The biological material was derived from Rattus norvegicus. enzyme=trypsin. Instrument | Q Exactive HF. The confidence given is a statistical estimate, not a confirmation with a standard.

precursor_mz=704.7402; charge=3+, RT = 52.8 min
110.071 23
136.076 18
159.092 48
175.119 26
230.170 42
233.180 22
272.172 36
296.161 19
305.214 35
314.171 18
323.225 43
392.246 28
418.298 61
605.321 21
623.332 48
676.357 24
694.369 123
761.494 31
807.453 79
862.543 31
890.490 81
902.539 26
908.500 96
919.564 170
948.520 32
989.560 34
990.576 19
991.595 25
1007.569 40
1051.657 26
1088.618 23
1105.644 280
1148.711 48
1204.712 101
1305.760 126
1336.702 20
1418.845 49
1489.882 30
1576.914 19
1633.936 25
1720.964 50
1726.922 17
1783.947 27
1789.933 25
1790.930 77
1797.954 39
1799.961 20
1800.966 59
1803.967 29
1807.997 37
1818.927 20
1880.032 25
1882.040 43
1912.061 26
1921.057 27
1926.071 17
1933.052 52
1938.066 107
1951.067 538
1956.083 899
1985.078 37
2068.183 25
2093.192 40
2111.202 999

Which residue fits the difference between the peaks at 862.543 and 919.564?
The interval measures 57.021 and matches glycine (G), residue mass 57.021.

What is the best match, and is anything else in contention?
{"(+304.21)-SSGSALTVWGTGK(+304.21)PR": "confident"}

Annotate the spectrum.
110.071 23 ?
136.076 18 ?
159.092 48 imm W
175.119 26 y1
230.170 42 ?
233.180 22 ?
272.172 36 y2
296.161 19 ?
305.214 35 tag ion
314.171 18 ?
323.225 43 ?
392.246 28 b1
418.298 61 ?
605.321 21 b4-H2O
623.332 48 b4
676.357 24 b5-H2O
694.369 123 b5
761.494 31 y4
807.453 79 b6
862.543 31 y5
890.490 81 b7-H2O
902.539 26 y6-NH3
908.500 96 b7
919.564 170 y6
948.520 32 ?
989.560 34 b8-H2O
990.576 19 ?
991.595 25 ?
1007.569 40 b8
1051.657 26 ?
1088.618 23 y7-NH3
1105.644 280 y7
1148.711 48 ?
1204.712 101 y8
1305.760 126 y9
1336.702 20 ?
1418.845 49 y10
1489.882 30 y11
1576.914 19 y12
1633.936 25 y13
1720.964 50 y14
1726.922 17 ?
1783.947 27 ?
1789.933 25 ?
1790.930 77 ?
1797.954 39 ?
1799.961 20 ?
1800.966 59 ?
1803.967 29 ?
1807.997 37 ?
1818.927 20 ?
1880.032 25 ?
1882.040 43 ?
1912.061 26 ?
1921.057 27 b14-NH3
1926.071 17 ?
1933.052 52 ?
1938.066 107 ?
1951.067 538 ?
1956.083 899 ?
1985.078 37 ?
2068.183 25 ?
2093.192 40 ?
2111.202 999 ?

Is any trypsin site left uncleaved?
No, none.

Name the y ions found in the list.
y1, y2, y4, y5, y6, y7, y8, y9, y10, y11, y12, y13 and y14.

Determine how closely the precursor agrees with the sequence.
Since the calculated m/z is 704.7401, the error works out to +0.2 ppm.

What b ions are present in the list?
b1, b4, b5, b6, b7 and b8.